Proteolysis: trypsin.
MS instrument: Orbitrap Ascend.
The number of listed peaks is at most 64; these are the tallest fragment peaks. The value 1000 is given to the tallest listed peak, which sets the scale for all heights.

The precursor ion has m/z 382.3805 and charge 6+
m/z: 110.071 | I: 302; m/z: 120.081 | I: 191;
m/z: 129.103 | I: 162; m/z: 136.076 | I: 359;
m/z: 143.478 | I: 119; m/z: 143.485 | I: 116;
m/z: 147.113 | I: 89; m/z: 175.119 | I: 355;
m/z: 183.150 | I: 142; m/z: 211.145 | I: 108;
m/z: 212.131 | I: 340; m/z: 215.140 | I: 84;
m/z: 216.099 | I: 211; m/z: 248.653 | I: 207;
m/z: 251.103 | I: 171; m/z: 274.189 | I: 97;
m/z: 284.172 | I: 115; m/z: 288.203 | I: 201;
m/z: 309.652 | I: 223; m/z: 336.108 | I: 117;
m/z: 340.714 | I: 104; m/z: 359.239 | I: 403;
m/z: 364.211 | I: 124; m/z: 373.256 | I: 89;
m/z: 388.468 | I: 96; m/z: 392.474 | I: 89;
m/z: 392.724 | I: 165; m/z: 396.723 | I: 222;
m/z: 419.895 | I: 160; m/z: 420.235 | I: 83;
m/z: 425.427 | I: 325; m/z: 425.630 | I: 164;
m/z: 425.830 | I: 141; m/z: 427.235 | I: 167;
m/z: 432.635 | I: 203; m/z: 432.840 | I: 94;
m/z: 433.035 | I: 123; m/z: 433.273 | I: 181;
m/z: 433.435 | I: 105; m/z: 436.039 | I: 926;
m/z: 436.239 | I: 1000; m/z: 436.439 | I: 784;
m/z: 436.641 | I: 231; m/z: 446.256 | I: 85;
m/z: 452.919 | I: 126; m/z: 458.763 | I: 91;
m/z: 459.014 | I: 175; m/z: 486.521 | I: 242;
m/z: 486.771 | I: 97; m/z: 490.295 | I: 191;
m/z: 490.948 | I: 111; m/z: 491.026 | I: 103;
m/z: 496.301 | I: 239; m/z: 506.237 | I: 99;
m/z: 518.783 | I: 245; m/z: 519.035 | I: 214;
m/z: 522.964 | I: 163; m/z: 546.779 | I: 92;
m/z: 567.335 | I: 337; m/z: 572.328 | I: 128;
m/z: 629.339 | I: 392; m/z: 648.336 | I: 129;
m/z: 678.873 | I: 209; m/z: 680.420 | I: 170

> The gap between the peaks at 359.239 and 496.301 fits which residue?
The residue mass of histidine (H) is 137.059, which matches the gap of 137.062.

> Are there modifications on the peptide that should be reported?
Yes, it has carbamidomethylation on K13.

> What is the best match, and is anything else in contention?
LSQEHKPLVDYNK[+57.0215]LAHALR (0.90)

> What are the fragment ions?
175.119 y1 +R | 288.203 y2 +L | 359.239 y3 +A | 496.301 y4 +H | 248.653 y4²⁺ | 567.335 y5 +A | 284.172 y5²⁺ | 680.420 y6 +L | 340.714 y6²⁺ | 433.273 y7²⁺ +K[+57.0215] | 490.295 y8²⁺ +N | 629.339 y10²⁺ +DY | 419.895 y10³⁺ | 678.873 y11²⁺ +V | 452.919 y11³⁺ | 522.964 y13³⁺ +PL | 110.071 Imm-H | 136.076 Imm-Y

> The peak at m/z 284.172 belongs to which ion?
Peak at m/z 284.172, assigned y5²⁺: the last 5 residues (AHALR), charge 2+.

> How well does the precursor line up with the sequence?
The error is +0.2 ppm relative to the theoretical m/z of 382.3804.

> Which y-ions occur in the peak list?
y1, y2, y3, y4, y5, y6, y7, y8, y10, y11 and y13.